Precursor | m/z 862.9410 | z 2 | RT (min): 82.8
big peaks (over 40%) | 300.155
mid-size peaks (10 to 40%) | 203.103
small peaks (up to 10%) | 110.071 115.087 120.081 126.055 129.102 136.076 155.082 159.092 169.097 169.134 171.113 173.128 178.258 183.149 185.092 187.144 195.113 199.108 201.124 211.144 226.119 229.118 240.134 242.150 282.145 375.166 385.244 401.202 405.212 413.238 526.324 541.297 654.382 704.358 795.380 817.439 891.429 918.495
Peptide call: LDALLQYTSYGVTPPS (confidence 99%)
Calculated mass: 1723.8669 Da; Mass error: +0.3 ppm; Share of listed intensity explained: 77%; Cleavages seen: 9 of 15; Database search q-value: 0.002; From protein: Membrane-bound transcription factor site-1 protease (MBTPS1, Q14703); Neutral mass: 1723.867 Da; Order not shown by the fragments: L1-D2, S9-V12, T13-P14, P15-S16
Annotation: y2 = 203.103, y4 = 401.202, b2 = 229.118, b3 = 300.155, b4 = 413.238, b5 = 526.324, b6 = 654.382, b7 = 817.439, b8 = 918.495, y2-H2O = 185.092, b3-H2O = 282.145, a2 = 201.124, a4 = 385.244, internal TP-CO = 171.113, internal PP = 195.113, internal TP = 199.108, internal LQ = 242.150, internal LQY = 405.212, imm(Y) = 136.076

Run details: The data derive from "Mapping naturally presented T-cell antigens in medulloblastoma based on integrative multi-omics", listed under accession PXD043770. Derived from Homo sapiens. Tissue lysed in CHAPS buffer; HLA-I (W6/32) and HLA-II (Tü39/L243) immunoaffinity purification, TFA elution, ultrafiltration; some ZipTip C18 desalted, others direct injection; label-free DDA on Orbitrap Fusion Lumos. Experimental condition: material: brain tumor tissue; clinical group: medulloblastoma; extract: HLA class II immunoprecipitation (Tü39 and L243). These are peptides measured without any protease digest. MS2 spectra: HCD, acquired on Orbitrap Fusion Lumos.